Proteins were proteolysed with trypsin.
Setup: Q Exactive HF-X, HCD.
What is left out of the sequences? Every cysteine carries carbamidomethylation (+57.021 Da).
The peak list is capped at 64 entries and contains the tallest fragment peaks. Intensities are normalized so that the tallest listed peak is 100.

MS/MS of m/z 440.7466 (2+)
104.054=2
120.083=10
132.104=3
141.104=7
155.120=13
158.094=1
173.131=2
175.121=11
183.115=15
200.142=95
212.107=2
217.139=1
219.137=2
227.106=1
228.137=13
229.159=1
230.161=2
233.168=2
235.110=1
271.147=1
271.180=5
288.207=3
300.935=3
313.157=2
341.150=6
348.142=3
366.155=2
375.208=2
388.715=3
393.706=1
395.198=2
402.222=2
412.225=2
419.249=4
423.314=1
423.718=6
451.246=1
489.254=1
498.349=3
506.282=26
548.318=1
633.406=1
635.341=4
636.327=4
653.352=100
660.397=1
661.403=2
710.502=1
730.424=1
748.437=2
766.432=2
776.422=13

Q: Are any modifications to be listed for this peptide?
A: Modifications to report: none.

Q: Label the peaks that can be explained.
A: 175.121 is y1 +R | 288.207 is y2 +I | 419.249 is y3 +M | 506.282 is y4 +S | 653.352 is y5 +F | 766.432 is y6 +I | 228.137 is b2 +NI | 375.208 is b3 +F | 158.094 is y1-17 | 271.180 is y2-17 | 402.222 is y3-17 | 489.254 is y4-17 | 635.341 is y5-18 | 636.327 is y5-17 | 200.142 is a2 | 235.110 is int. FS | 348.142 is int. FSM-18 | 366.155 is int. FSM | 104.054 is Imm-M | 120.083 is Imm-F

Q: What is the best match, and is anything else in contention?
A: NIFSMIR
Confidence: 99%

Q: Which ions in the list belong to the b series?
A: b2 and b3.

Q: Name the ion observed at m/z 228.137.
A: You are looking at b2 at m/z 228.137, which corresponds to the first 2 residues (NI), charge 1+.

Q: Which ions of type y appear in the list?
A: y1, y2, y3, y4, y5 and y6.